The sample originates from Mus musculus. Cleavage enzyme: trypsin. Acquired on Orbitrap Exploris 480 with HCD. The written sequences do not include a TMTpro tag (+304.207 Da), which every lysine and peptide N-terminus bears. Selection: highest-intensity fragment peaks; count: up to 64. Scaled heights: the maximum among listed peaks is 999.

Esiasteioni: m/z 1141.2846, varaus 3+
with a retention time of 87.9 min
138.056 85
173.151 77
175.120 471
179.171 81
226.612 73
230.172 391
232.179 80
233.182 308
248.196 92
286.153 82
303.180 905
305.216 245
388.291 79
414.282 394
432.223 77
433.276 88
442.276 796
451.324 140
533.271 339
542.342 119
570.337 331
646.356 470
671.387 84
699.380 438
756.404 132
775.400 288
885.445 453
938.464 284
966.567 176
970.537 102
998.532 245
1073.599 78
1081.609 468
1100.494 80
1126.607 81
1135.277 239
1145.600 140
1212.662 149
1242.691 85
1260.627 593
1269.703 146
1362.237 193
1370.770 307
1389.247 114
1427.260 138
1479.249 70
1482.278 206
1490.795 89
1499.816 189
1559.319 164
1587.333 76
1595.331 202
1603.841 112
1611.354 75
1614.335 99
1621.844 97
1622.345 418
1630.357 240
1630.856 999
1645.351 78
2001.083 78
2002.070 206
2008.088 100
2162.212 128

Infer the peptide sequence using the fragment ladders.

A precursor at m/z 1141.2846 with charge 3+ means a neutral mass of 3420.832 Da.

y series, C-terminal residue first, counted from water plus a proton (19.018):
y1 175.120: +156.102 = R
y2 303.180: +128.060 = Q
y3 432.223: +129.043 = E
y4 533.271: +101.048 = T
y5 646.356: +113.085 = L/I
y6 775.400: +129.044 = E
y7 938.464: +163.064 = Y
y8 1370.770: +432.306 = K(+304.21)
y9 1499.816: +129.046 = E
y 2162.212: +662.396 = a gap, left open
Remaining mass between the last y ion and MH+: 1259.63 = a gap, left open

b series read N-terminus first; origin at a proton (1.007):
b1 442.276: +441.269 = H with the terminal +304.21
b2 570.337: +128.061 = Q
b3 699.380: +129.043 = E
b4 756.404: +57.024 = G
b5 885.445: +129.041 = E
b6 998.532: +113.087 = L/I
b7 1145.600: +147.068 = F
b8 1260.627: +115.027 = D

Combined: HQEGELFD[662.396 Da]EKYELTEQR. These steps give only the mass of each gap. Read L as L or I.

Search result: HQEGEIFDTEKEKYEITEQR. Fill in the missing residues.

The gap of 662.396 is TEK[TMTpro], calculated 662.392.
Whole peptide: calculated 3420.798 Da, measured 3420.832.

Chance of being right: 99%
Peaks accounted for: 175.120 y1 | 303.180 y2 | 432.223 y3 | 533.271 y4 | 646.356 y5 | 775.400 y6 | 938.464 y7 | 1370.770 y8 | 1499.816 y9 | 966.567 y10^2 | 2162.212 y12 | 1081.609 y12^2 | 1212.662 y14^2 | 1362.237 y17^2 | 1490.795 y19^2 | 442.276 b1 | 570.337 b2 | 699.380 b3 | 756.404 b4 | 885.445 b5 | 998.532 b6 | 1145.600 b7 | 1260.627 b8 | 1242.691 b13^2 | 286.153 y2-17 | 1482.278 y19-17^2 | 414.282 a1 | 542.342 a2 | 671.387 a3 | 970.537 a6 | 1135.277 parent-18^3 | 305.216 intact tag